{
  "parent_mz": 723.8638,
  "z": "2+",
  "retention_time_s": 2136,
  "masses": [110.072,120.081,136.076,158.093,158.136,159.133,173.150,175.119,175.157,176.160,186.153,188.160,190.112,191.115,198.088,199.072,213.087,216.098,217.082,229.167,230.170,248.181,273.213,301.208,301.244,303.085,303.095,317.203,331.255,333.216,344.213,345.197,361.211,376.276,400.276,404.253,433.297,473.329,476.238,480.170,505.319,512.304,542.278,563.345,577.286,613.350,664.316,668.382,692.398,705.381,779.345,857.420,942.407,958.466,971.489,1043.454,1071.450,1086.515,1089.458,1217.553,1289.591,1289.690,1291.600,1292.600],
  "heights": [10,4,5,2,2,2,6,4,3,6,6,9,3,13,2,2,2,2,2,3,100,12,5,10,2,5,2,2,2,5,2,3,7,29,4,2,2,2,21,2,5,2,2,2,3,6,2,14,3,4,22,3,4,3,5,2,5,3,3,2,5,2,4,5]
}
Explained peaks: y1+ at 376.276 | y2+ at 505.319 | y3+ at 668.382 | y6+ at 971.489 | y7+ at 1086.515 | b1+ at 361.211 | b2+ at 476.238 | b3+ at 577.286 | b4+ at 664.316 | b5+ at 779.345 | b6+ at 942.407 | b7+ at 1071.450 | a1+ at 333.216 | a7+ at 1043.454 | imm. Y at 136.076 | cleaved tag at 230.170
Peptide matches: {"(+229.16)-MN(+0.98)TSDYEK(+229.16)": "confident"}
PTMs: a TMT 6/10/11-plex tag on the N-terminus, deamidation on N2 and a TMT 6/10/11-plex tag on K8; Theoretical neutral mass: 1445.7114 Da; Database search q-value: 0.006; Source protein: Hsp60 (Q27723); Protein positions: 382-389; Protein's organism: Plasmodium falciparum; Observed mass: 1445.713 Da; Residues the ladder does not order: none

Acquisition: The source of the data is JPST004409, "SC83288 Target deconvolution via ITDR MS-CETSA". The sample analysed here came from Plasmodium falciparum. Recorded for this sample: run type: fraction series; material: live cells; treatment: SC83288 dose series and vehicle (DMSO); thermal challenge temperature: 37 °C; TMT channels: 10-point SC83288 concentration range and DMSO; fraction: 8. The proteins underwent trypsin digestion. Instrument = Q Exactive; fragmentation = HCD.